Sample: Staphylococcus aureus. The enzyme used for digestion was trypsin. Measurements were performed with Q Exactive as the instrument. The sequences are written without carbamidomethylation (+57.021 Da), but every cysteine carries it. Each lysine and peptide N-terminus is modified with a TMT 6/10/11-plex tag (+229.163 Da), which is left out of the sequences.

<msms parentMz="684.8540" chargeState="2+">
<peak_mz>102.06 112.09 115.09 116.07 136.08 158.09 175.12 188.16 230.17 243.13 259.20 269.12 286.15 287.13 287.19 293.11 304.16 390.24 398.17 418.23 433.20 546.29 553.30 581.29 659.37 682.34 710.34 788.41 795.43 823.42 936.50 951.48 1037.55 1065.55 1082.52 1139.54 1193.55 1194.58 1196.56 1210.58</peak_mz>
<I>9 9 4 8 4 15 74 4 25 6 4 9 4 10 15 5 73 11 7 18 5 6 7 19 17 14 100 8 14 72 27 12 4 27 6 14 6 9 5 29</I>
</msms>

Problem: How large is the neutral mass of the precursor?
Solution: Using (m/z − 1.00728) × 2, the mass is 1367.693 Da.

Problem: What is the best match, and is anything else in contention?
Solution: GMYEIIEER
How sure: secure

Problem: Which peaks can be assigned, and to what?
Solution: y1 = 175.12, y2 = 304.16, y3 = 433.20, y4 = 546.29, y5 = 659.37, y6 = 788.41, y7 = 951.48, y8 = 1082.52, b1 = 287.19, b2 = 418.23, b3 = 581.29, b4 = 710.34, b5 = 823.42, b6 = 936.50, b7 = 1065.55, b8 = 1194.58, y1-17 = 158.09, y2-18 = 286.15, y2-17 = 287.13, a1 = 259.20, a2 = 390.24, a3 = 553.30, a4 = 682.34, a5 = 795.43, a7 = 1037.55, internal-EI = 243.13, internal-YE = 293.11, immonium E = 102.06, immonium R-17 = 112.09, immonium Y = 136.08, whole tag = 230.17

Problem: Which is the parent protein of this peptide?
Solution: RQC P-site tRNA stabilizing factor (rqcP, A0A2I7Y882), residues 74 to 82; it is shared, with other genes numbering 1.

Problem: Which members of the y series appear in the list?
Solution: y1, y2, y3, y4, y5, y6, y7 and y8.

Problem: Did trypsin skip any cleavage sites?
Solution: None present.

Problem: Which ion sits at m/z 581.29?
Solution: m/z: 581.29 | Ion: b3 | Description: the first 3 residues (GMY), charge 1+